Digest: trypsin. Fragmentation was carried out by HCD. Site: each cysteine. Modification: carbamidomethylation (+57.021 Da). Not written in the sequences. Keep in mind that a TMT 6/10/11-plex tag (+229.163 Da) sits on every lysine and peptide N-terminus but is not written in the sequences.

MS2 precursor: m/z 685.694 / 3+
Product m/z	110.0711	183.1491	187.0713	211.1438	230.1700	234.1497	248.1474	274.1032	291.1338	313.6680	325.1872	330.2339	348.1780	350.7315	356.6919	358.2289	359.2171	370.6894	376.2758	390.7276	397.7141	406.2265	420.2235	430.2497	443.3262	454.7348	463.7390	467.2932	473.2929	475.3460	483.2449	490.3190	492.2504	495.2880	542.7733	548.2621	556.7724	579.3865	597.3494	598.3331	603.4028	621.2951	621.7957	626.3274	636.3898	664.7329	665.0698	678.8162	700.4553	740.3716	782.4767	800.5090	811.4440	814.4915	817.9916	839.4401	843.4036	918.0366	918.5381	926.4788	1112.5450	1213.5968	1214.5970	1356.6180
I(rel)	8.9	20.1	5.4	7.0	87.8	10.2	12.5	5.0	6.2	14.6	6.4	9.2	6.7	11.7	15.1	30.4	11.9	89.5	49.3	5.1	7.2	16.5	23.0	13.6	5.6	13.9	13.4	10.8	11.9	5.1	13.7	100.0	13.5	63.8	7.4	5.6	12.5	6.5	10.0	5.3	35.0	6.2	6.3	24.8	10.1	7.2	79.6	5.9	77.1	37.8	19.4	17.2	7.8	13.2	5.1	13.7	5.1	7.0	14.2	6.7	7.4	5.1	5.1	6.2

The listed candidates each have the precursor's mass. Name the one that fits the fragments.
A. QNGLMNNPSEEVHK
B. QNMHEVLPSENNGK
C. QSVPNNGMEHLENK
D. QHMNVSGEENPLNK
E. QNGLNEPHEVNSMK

The answer is D. How many b and y ions does each candidate match? 2 for A, 4 for B, 4 for C, 21 for D and 2 for E.

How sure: confident
Assigned peaks: {"110.0711": "H immonium", "183.1491": "int. PL-CO", "187.0713": "int. GE", "211.1438": "int. PL", "230.1700": "whole tag", "248.1474": "b2(2+)", "274.1032": "int. SGE", "313.6680": "b3(2+)", "325.1872": "int. NPL", "330.2339": "a1", "350.7315": "y4(2+)", "358.2289": "b1", "370.6894": "b4(2+)", "376.2758": "y1", "420.2235": "b5(2+)", "454.7348": "b6-H2O(2+)", "463.7390": "b6(2+)", "467.2932": "a2", "473.2929": "y2-NH3", "483.2449": "b7-H2O(2+)", "490.3190": "y2", "492.2504": "b7(2+)", "495.2880": "b2", "548.2621": "b8-NH3(2+)", "556.7724": "b8(2+)", "598.3331": "a3", "603.4028": "y3", "621.2951": "b9(2+)", "621.7957": "b9(2+) M+1", "626.3274": "b3", "700.4553": "y4", "740.3716": "b4", "811.4440": "a5", "814.4915": "y5", "839.4401": "b5", "926.4788": "b6", "1112.5450": "b8"}